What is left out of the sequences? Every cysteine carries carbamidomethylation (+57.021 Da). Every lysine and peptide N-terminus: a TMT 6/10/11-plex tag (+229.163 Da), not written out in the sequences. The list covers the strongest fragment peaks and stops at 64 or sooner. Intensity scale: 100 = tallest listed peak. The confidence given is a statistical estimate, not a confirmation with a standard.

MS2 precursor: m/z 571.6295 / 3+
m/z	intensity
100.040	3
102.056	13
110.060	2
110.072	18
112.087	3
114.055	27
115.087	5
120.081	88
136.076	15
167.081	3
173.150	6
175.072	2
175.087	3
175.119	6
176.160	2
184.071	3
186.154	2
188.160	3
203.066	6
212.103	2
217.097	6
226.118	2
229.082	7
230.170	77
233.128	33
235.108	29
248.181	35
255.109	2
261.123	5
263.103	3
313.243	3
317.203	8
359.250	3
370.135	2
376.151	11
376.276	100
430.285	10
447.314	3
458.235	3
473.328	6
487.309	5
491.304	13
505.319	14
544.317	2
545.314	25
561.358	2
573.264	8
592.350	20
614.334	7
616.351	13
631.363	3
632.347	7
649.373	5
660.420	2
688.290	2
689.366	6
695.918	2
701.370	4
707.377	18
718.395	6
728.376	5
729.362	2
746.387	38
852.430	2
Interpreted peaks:
- immonium Y, 136.076
- intact tag, 230.170
- b1+, 317.203
- y1-NH3+, 359.250
- internal-PYD, 376.151
- y1+, 376.276
- b2+, 430.285
- y2+, 491.304
- b3+, 545.314
- y3+, 592.350
- b4-H2O+, 614.334
- b4+, 632.347
- y4-H2O+, 689.366
- y4+, 707.377
- a5+, 718.395
- b5-H2O+, 728.376
- b5-NH3+, 729.362
- b5+, 746.387
- y5-H2O+, 852.430
Proposed peptides: {"SIDSNPYDTDK": "99%"}
Modified residues: only the fixed ones
Chemical formula: C68[13C]8H119N15[15N]2O27
Calculated monoisotopic mass: 1711.8670 Da
Precursor error: -0.2 ppm
Share of listed intensity explained: 48%
Bond coverage: 9 of 10
Protein: Vesicle-fusing ATPase (NSF, P46459)
Protein positions: 106-116
Neutral mass: 1711.867 Da

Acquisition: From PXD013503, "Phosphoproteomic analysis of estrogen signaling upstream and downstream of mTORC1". Species of origin: Homo sapiens. Experimental condition: strain: MCF-7; material: cells; mixed conditions: estrogen; estrogen plus rapamycin. Instrument | Q Exactive.